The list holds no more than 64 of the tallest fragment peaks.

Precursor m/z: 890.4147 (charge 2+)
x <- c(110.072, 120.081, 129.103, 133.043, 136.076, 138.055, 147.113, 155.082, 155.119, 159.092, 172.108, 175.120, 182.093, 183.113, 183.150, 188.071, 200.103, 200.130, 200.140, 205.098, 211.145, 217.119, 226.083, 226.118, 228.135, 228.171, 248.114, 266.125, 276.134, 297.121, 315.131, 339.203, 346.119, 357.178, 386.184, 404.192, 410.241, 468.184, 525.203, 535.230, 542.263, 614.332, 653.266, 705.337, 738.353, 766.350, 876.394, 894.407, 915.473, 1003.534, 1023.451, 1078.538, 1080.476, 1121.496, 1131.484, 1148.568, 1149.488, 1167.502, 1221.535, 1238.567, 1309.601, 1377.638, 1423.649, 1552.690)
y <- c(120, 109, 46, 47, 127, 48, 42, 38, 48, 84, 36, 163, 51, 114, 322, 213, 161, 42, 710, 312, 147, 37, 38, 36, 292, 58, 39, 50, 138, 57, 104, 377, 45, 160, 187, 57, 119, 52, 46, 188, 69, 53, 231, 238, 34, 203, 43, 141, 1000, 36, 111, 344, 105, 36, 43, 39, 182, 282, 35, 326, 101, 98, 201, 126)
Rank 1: NIENAC[Carbamidomethyl]YPLGIC[Carbamidomethyl]AER
Assignment confidence: near certain
Close rivals: none
Modified residues: carbamidomethylation on C6 and carbamidomethylation on C12; Chemical formula: C74H118N22O25S2; Matched intensity: 53%; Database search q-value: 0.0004; From protein: Cytidine deaminase (CDA, P32320); Location: 54-68; Organism: Homo sapiens; Neutral mass: 1778.815 Da; Cleavage: one end was not made by the enzyme
What each peak is:
y1 +R 175.12
y4 +C[Carbamidomethyl]AE 535.23
y6 +GI 705.34
y8 +PL 915.47
y9 +Y 1078.54
y10 +C[Carbamidomethyl] 1238.57
y11 +A 1309.60
y12 +N 1423.65
y13 +E 1552.69
b2 +NI 228.14
b3 +E 357.18
b5 +NA 542.26
y10-NH3 1221.54
a2 200.14
PL-CO internal 183.15
PL internal 211.15
ENA-H2O internal 297.12
ENA internal 315.13
NAC[Carbamidomethyl] internal 346.12
immonium C(cam) 133.04
immonium Y 136.08

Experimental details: Sampled organism(s): Homo sapiens. Digestion was done with trypsin. Spectra from Q Exactive HF.